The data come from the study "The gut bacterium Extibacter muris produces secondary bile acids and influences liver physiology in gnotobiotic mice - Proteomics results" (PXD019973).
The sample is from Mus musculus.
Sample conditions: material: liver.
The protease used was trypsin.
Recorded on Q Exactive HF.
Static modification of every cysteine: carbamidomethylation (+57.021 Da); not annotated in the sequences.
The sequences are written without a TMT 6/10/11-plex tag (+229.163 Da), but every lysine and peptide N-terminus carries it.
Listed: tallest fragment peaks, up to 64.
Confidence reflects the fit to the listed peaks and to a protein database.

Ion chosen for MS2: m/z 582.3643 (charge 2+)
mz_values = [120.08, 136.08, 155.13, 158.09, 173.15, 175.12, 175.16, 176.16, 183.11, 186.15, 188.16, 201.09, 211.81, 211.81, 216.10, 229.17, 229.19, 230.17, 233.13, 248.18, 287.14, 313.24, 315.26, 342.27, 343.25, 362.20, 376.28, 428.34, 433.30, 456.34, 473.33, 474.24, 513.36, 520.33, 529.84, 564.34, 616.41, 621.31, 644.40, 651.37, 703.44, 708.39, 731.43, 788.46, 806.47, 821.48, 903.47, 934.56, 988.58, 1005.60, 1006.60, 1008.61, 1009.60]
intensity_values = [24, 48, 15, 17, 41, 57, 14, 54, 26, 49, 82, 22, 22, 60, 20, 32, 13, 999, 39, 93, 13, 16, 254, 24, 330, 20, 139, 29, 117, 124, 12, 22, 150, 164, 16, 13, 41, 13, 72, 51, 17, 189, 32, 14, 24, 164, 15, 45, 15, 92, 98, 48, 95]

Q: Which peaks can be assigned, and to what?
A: {"y1 +K": 376.28, "y2 +G": 433.30, "y3 +S": 520.33, "y4 +M": 651.37, "y5 +G": 708.39, "y6 +L": 821.48, "b1 +L": 343.25, "b2 +L": 456.34, "b3 +G": 513.36, "b4 +M": 644.40, "b5 +S": 731.43, "b6 +G": 788.46, "a1": 315.26, "a2": 428.34, "a4": 616.41, "a5": 703.44, "whole tag": 230.17}

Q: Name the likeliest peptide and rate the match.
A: LLGMSGK
Confidence in the match: 99%

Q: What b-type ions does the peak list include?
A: b1, b2, b3, b4, b5 and b6.

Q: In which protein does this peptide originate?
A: Nucleophosmin (Npm1, Q61937), residues 135 to 141.

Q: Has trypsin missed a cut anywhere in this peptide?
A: Missed cleavages: none.